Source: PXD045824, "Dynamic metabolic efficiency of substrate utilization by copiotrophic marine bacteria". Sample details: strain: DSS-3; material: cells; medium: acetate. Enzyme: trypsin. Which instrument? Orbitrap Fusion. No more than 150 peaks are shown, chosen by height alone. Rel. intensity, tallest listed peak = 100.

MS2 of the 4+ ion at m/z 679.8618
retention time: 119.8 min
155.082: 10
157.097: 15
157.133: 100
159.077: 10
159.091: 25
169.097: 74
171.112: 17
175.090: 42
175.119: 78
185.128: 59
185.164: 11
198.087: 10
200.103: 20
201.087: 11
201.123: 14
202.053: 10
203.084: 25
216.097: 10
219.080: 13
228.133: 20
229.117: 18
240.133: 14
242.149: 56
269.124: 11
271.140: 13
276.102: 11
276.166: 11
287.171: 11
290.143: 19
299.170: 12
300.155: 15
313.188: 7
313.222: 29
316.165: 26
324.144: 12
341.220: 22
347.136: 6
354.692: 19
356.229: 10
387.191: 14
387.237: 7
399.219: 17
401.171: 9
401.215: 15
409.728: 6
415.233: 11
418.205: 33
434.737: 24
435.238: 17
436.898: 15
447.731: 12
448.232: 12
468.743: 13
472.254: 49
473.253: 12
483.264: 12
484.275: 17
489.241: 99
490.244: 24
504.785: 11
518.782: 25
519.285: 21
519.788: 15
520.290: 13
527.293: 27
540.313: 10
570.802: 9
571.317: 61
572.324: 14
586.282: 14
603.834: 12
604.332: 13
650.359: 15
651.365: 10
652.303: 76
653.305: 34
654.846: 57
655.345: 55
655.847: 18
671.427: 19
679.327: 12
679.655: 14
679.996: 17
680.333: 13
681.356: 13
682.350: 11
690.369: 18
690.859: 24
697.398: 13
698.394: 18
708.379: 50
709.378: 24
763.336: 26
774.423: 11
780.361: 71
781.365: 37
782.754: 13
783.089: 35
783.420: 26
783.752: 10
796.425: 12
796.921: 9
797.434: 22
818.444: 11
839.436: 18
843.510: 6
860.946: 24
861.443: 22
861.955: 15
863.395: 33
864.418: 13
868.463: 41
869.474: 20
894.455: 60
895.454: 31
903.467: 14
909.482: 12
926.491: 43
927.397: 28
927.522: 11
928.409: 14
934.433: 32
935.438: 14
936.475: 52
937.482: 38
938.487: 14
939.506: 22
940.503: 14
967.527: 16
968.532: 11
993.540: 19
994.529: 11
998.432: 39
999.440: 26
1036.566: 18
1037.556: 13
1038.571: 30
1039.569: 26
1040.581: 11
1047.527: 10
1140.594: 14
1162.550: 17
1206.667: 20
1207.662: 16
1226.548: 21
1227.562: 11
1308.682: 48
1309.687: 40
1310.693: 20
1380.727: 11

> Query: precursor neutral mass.
Applying (m/z − 1.00728) × 4 yields 2715.418 Da.

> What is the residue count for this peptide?
It has 25 residues.

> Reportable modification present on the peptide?
No, there is none to report.

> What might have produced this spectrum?
MAPAPLRAPDFAVAPAFVWHVAPER [99%]

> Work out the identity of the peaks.
y1 175.12
y3 401.22
y4 472.25
y5 571.32
y6 708.38
y6++ 354.69
y7 894.46
y7++ 447.73
y9 1140.59
y9++ 570.80
y11 1308.68
y11++ 654.85
y11+++ 436.90
y12++ 690.37
y21+++ 782.75
b2 203.08
b18-NH3++ 903.47
a2 175.09
internal APA 240.13
internal PAF 316.17
internal PAFV 415.23
internal PLRAPD 650.36
Imm-W 159.09
y7++ isotope 448.23
y4 isotope 473.25
y5 isotope 572.32
internal PLRAPD isotope 651.37
y11++ isotope 655.35
y11++ 2nd isotope 655.85
y6 isotope 709.38
y7 isotope 895.45
y11 isotope 1309.69
y11 2nd isotope 1310.69
Probable second peptide in the scan: AIGVAQSALDIAM(+15.99)QYAQDR/3 at m/z 679.67, with b2 185.13, b3 242.15, y2 290.14, b4 341.22, y3 418.21, y4 489.24, b6 540.31, y5 652.30, y6 780.36, b10 926.49, y7 927.40, y8 998.43, y10 1226.55